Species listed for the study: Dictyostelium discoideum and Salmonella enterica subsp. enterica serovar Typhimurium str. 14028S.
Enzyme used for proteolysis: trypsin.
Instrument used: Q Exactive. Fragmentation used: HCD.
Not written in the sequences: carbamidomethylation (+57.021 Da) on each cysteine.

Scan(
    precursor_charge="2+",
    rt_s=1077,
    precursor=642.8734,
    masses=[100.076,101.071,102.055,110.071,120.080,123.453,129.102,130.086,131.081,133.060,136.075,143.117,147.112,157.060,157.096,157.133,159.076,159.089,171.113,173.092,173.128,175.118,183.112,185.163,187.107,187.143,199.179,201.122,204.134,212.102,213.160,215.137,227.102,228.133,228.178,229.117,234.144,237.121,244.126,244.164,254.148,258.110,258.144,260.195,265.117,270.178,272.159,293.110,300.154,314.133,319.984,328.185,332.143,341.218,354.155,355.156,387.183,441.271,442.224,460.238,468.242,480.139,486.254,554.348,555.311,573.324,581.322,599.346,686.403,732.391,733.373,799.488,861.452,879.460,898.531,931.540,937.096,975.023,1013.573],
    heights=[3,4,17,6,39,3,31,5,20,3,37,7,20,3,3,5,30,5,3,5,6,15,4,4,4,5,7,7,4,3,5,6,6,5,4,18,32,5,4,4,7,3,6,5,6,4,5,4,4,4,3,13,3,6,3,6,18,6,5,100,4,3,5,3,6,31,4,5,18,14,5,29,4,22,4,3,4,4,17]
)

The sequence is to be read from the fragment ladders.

Taking the precursor at m/z 642.8734 with its charge of 2+, we get a neutral mass of 1283.732 Da.

For the y series, read from the C-terminus and start from water plus a proton (19.018):
y1 147.112: +128.094 = K
y2 234.144: +87.032 = S
y4 460.238: +226.094 = a gap that could be E + P
y5 573.324: +113.086 = L/I
y6 686.403: +113.079 = L/I
y7 799.488: +113.085 = L/I
y9 1013.573: +214.085 = a gap that could be D + V
From the last y ion to the whole peptide (MH+): 271.17 = a gap, not read here

b ions in order from the N-terminus, measured from a proton (1.007):
b2 159.076: +158.069 = a gap that could be A + S, or G + T
b3 272.159: +113.083 = L/I
b4 387.183: +115.024 = D
b5 486.254: +99.071 = V

Together the steps give <158.069>LDVLLL<226.094>SK, with each open stretch written as its mass. L is written for L/I.

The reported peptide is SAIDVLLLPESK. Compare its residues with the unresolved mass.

Gap 158.069 -> SA (158.069)
Gap 226.094 -> PE (226.095)
Total: 1283.734 Da calculated, 1283.732 Da from the precursor.

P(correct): 99%
Fragment matches: immonium E 102.06; y1-H2O 129.10; y1-NH3 130.09; a2 131.08; y1 147.11; b2 159.08; int. VL-CO 185.16; int. ID-CO 201.12; int. VL 213.16; int. PE 227.10; int. ID 229.12; y2 234.14; a3 244.16; b3-H2O 254.15; b3 272.16; int. AID 300.15; int. PES 314.13; int. IDV 328.19; b4 387.18; y8-NH3++ 441.27; y4-H2O 442.22; y4 460.24; b5-H2O 468.24; b5 486.25; y5-H2O 555.31; y5 573.32; b6-H2O 581.32; y6 686.40; y7 799.49; y9 1013.57